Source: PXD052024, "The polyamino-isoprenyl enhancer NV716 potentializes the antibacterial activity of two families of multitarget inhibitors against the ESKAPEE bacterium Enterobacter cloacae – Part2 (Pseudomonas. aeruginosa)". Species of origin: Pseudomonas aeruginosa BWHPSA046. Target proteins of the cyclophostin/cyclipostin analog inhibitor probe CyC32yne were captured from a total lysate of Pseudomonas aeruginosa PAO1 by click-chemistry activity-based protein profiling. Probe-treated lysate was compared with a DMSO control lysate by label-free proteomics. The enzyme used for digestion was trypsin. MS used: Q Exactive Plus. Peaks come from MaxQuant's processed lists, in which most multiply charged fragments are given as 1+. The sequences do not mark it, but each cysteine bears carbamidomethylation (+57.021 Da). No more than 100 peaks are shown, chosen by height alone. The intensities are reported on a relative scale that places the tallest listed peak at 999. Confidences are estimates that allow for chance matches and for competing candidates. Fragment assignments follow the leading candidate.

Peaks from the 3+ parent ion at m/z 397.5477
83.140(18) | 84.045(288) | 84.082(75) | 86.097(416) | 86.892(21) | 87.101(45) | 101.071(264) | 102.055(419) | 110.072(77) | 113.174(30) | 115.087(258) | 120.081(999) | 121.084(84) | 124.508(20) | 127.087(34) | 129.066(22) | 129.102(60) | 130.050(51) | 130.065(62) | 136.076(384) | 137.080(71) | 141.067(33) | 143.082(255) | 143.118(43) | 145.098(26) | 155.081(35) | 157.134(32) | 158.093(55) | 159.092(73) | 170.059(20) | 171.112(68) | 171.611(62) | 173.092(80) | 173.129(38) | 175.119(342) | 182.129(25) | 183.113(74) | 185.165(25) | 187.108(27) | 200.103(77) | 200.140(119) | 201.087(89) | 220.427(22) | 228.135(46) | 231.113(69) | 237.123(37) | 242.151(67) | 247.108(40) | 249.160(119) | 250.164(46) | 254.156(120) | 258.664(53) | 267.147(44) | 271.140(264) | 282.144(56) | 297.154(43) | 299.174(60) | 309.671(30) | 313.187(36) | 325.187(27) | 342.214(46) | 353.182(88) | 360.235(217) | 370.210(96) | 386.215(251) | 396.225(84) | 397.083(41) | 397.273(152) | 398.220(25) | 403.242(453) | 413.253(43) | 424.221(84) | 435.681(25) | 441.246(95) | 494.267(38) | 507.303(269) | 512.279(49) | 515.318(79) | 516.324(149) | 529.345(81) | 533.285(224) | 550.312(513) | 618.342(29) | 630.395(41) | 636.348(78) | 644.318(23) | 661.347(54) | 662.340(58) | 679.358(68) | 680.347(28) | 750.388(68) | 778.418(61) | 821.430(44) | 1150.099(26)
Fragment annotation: 120.081 Imm-F; 550.312 y4; 403.242 y3; 102.055 Imm-E; 175.119 y1; 84.045 Imm-E-H2O; 101.071 Imm-Q; 271.140 b3; 115.087 a2; 143.082 b2; 386.215 y3-NH3; 533.285 y4-NH3; 200.140 int QV-CO; 370.210 b4; 441.246 b5; 201.087 int AE; 353.182 b4-NH3; 121.084 Imm-F iso1; 424.221 b5-NH3; 173.092 int AE-CO; 200.103 int AQ; 679.358 y5; 171.112 int VA; 750.388 y6; 242.151 int VAA; 299.174 int AQV; 158.093 y1-NH3; 661.347 y5-H2O; 512.279 b6; 228.135 int QV; 342.214 a4; 821.430 y7; 267.147 y4-NH3^2+; 143.118 int VA-CO; 413.253 a5; 494.267 b6-H2O
Putative peptide: AAQVAAEFGK[Carbamyl]R [strong]
Mods: carbamylation on K10
Formula: C51H83N17O16
Calculated monoisotopic mass: 1189.6204 Da
Backbone bonds with an ion: 8 of 10
Neutral mass: 1189.621 Da
Stretches of unproven order: G9-K10